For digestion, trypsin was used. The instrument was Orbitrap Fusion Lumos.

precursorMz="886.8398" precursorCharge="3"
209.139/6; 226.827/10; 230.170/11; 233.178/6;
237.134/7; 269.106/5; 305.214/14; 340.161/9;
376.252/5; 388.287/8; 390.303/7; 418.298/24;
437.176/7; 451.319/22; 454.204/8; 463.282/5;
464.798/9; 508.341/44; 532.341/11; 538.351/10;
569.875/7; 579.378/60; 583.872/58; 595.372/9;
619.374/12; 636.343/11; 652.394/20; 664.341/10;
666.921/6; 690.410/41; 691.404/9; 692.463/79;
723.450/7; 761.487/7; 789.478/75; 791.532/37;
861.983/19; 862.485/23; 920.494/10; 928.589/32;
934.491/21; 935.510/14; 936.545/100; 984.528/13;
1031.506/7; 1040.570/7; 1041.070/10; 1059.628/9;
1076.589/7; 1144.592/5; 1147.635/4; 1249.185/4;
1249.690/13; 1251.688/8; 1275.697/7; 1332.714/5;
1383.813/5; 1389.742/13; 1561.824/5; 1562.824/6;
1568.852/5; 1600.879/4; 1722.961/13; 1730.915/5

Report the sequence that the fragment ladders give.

Neutral mass 2657.498 Da (precursor m/z 886.8398, 3+).

Take water plus a proton (19.018) as the start and read the y series from the C-terminus:
y1 451.319: +432.301 = K(+304.21)
y2 508.341: +57.022 = G
y3 579.378: +71.037 = A
y4 692.463: +113.085 = L/I
y5 791.532: +99.069 = V
y6 928.589: +137.057 = H
y7 1059.628: +131.039 = M
y? 1383.813: +324.185 = unidentified residues
y? 1722.961: +339.148 = unidentified residues
Last y ion to whole peptide (MH+): 935.54 = unidentified residues

Starting from a proton (1.007), the b series reads from the N-terminus:
b1 418.298: +417.291 = L/I with the terminal +304.21
b2 532.341: +114.043 = N
b3 619.374: +87.033 = S
b4 690.410: +71.036 = A
b5 789.478: +99.068 = V
b6 936.545: +147.067 = F
b? 1147.635: +211.090 = a gap consistent with N + P
b? 1275.697: +128.062 = Q
b? 1332.714: +57.017 = G
b? 1389.742: +57.028 = G
b? 1730.915: +341.173 = unidentified residues

Across the two ladders, b 1389.742 to the complement of y 1059.628: 210.14 = a gap consistent with L/I + P

What the steps support is (+304.21)-LNSAVF[211.090]QGG[210.14]MHVLAGK(+304.21); they leave the rest open. I and L are not distinguished.

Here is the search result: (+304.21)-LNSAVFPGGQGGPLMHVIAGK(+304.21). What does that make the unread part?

211.090: PGG, 211.096 by calculation
210.14: PL, 210.137 by calculation
Calculated mass 2657.497 Da; observed 2657.498 Da.

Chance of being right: 0.99
Peak annotations: y1 at 451.319, y2 at 508.341, y3 at 579.378, y4 at 692.463, y5 at 791.532, y6 at 928.589, y6 2+ at 464.798, y7 at 1059.628, y11 at 1383.813, y15 at 1722.961, y15 2+ at 861.983, y16 2+ at 935.510, b1 at 418.298, b2 at 532.341, b3 at 619.374, b4 at 690.410, b5 at 789.478, b6 at 936.545, b9 at 1147.635, b10 at 1275.697, b11 at 1332.714, b12 at 1389.742, b15 at 1730.915, b16 2+ at 934.491, b18 2+ at 1040.570, a1 at 390.303, a5 at 761.487, internal-HV-CO at 209.139, internal-HV at 237.134, internal-MH at 269.106, internal-PGGQ at 340.161, internal-PGGQGG at 454.204, tag ion at 305.214, y15 2+ iso1 at 862.485, b18 2+ iso1 at 1041.070